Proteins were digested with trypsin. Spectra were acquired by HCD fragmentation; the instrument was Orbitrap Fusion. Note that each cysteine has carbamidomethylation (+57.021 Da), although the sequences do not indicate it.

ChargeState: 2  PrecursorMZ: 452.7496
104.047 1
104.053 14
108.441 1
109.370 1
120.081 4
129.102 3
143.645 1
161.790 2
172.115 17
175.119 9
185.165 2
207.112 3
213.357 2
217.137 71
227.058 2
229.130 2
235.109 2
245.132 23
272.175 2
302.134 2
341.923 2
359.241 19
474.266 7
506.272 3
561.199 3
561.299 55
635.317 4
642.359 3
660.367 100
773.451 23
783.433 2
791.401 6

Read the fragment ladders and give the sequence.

The precursor's neutral mass is 903.485 Da, given m/z 452.7496 and charge 2+.

From a start of water plus a proton (19.018), the y ions read from the C-terminal end:
y1 175.119: +156.101 = R
y3 359.241: +184.122 = a mass that would fit A + L/I
y4 474.266: +115.025 = D
y5 561.299: +87.033 = S
y6 660.367: +99.068 = V
y7 773.451: +113.084 = L/I
The last y ion falls 131.04 short of MH+, which corresponds to M

Combined: MLVSD(184.122 Da)R. These steps give only the mass of each gap. L stands for leucine or isoleucine, which have the same mass.

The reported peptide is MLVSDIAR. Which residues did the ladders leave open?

- IA: calculated 184.121, observed 184.122
The peptide's calculated mass is 903.485 Da.

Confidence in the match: 0.99
Annotation: 104.053 immonium M, 175.119 y1, 217.137 a2, 229.130 y2-NH3, 245.132 b2, 302.134 internal-VSD, 359.241 y3, 474.266 y4, 561.299 y5, 642.359 y6-H2O, 660.367 y6, 773.451 y7